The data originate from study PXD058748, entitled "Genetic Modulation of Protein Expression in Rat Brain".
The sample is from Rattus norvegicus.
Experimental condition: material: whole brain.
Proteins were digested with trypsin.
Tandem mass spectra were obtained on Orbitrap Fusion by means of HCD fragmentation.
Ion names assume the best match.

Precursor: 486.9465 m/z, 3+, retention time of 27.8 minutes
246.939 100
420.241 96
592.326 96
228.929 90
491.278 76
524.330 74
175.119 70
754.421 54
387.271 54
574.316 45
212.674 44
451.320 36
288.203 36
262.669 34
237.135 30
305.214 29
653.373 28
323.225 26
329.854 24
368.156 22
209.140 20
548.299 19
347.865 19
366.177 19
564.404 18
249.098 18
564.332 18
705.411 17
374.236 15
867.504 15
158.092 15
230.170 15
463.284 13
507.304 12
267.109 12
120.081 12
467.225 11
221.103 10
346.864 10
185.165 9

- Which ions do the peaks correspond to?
  158.09 -> y1-NH3+; 175.12 -> y1+; 209.14 -> int HV-CO; 237.14 -> int HV; 249.10 -> int EH-H2O; 262.67 -> y4++; 267.11 -> int EH; 288.20 -> y2+; 305.21 -> intact tag; 366.18 -> int EHV; 368.16 -> int TEH; 387.27 -> y3+; 420.24 -> b1+; 463.28 -> a2+; 467.23 -> int TEHV; 491.28 -> b2+; 507.30 -> y4-NH3+; 524.33 -> y4+; 564.33 -> a3+; 574.32 -> b3-H2O+; 592.33 -> b3+; 653.37 -> y5+; 705.41 -> b4+; 754.42 -> y6+; 867.50 -> y7+

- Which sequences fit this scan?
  {"(tmtpro)-DATLTEHVIR": "confident, 99%"}

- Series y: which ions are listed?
  y1, y2, y3, y4, y5, y6 and y7.

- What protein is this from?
  Serine/threonine-protein phosphatase 2A 56 kDa regulatory subunit beta isoform (Ppp2r5b, Q80W83), residues 309 to 318.

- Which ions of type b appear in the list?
  b1, b2, b3 and b4.

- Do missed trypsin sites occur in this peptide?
  Zero.